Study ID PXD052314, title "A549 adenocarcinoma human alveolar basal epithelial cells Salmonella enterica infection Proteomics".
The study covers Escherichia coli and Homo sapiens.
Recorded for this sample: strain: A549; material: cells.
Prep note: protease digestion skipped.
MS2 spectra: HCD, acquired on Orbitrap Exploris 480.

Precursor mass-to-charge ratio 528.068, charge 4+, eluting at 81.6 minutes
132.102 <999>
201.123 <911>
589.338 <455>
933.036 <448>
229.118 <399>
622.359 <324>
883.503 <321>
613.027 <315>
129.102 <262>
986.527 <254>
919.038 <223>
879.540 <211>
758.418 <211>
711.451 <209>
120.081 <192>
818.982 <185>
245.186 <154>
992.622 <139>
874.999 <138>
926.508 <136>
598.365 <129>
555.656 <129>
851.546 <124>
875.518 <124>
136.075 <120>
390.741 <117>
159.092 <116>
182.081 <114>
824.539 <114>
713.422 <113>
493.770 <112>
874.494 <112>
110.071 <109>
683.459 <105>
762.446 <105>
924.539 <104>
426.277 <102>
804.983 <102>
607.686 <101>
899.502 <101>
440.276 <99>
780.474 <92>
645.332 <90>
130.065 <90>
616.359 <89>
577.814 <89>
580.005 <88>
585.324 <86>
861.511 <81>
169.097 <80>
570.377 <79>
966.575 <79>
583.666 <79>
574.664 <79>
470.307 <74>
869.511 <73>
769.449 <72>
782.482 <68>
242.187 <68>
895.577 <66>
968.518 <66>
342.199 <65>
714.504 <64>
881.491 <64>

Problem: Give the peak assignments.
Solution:
132.10	y(1)
245.19	y(2)
229.12	b(2)
342.20	b(3)
585.32	b(5)
713.42	b(6)
899.50	b(7)
986.53	b(8)
493.77	b(8)^2
577.81	b(10)^2
555.66	b(14)^3
883.50	b(15)^2
589.34	b(15)^3
933.04	b(16)^2
622.36	b(16)^3
824.54	y(7)-H2O
875.52	y(15)-H2O^2
881.49	b(7)-H2O
968.52	b(8)-H2O
874.49	b(15)-H2O^2
201.12	a(2)
169.10	internal-PA
242.19	internal-LK
470.31	internal-IRTV
159.09	immonium W
875.00	b(15)-H2O^2 isotope

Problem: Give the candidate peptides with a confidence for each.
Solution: DILKDKWSPALQIRTVLL
Certainty: confident
Next best: none found

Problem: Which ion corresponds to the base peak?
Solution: Peak m/z 132.102 -> y(1): the last residue (L), charge 1+.